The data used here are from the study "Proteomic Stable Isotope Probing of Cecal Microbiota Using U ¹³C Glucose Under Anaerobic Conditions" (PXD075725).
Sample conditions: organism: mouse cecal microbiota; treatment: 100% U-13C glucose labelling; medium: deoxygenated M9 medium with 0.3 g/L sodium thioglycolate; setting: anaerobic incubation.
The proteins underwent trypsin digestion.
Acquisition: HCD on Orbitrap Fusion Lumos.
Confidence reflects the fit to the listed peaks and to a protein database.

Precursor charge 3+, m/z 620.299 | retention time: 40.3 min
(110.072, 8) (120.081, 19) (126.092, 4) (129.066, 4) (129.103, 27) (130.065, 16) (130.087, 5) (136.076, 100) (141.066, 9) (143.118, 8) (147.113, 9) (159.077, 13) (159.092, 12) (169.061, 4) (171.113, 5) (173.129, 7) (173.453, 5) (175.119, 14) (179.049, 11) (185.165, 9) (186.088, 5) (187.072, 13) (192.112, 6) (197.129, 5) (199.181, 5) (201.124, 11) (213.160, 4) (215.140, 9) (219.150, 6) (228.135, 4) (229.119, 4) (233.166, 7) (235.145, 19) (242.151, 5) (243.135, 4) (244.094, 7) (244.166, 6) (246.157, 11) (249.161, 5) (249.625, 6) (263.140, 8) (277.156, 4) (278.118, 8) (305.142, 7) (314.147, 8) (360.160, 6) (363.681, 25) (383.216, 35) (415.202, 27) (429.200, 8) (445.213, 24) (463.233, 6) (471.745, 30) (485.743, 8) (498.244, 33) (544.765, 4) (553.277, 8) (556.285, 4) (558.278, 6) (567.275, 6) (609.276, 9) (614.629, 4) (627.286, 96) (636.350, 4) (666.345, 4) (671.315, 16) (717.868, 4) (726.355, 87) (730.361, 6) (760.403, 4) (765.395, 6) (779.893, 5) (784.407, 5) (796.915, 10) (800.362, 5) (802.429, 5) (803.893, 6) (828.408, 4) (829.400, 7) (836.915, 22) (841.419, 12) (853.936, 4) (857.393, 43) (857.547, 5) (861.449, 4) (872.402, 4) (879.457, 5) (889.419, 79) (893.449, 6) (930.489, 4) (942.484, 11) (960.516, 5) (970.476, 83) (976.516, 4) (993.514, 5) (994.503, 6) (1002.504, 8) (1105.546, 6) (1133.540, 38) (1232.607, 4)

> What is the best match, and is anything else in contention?
- GENVRDWLYVEDHAR (prob. 99%)

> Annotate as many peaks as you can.
| m/z | ion |
|---|---|
| 110.07 | Imm-H |
| 136.08 | Imm-Y |
| 159.08 | a2+ |
| 159.09 | Imm-W |
| 169.06 | b2-H2O+ |
| 175.12 | y1+ |
| 187.07 | b2+ |
| 192.11 | y3++ |
| 201.12 | internal VE-CO |
| 229.12 | internal VE |
| 235.15 | internal YV-CO |
| 244.09 | internal EN |
| 246.16 | y2+ |
| 249.16 | internal LY-CO |
| 249.63 | y4++ |
| 263.14 | internal YV |
| 277.16 | internal LY |
| 305.14 | y5-H2O++ |
| 314.15 | y5++ |
| 363.68 | y6++ |
| 383.22 | y3+ |
| 429.20 | b7++ |
| 445.21 | y7++ |
| 463.23 | internal WLY |
| 485.74 | b8++ |
| 498.24 | y4+ |
| 556.29 | b5+ |
| 558.28 | y13+++ |
| 567.28 | b9++ |
| 609.28 | y5-H2O+ |
| 614.63 | p-NH3+++ |
| 627.29 | y5+ |
| 671.32 | b6+ |
| 726.36 | y6+ |
| 730.36 | y11++ |
| 779.89 | y12++ |
| 828.41 | y13-NH3++ |
| 829.40 | a7+ |
| 836.92 | y13++ |
| 857.39 | b7+ |
| 889.42 | y7+ |
| 942.48 | a8+ |
| 970.48 | b8+ |
| 1002.50 | y8+ |
| 1105.55 | a9+ |
| 1133.54 | b9+ |
| 1232.61 | b10+ |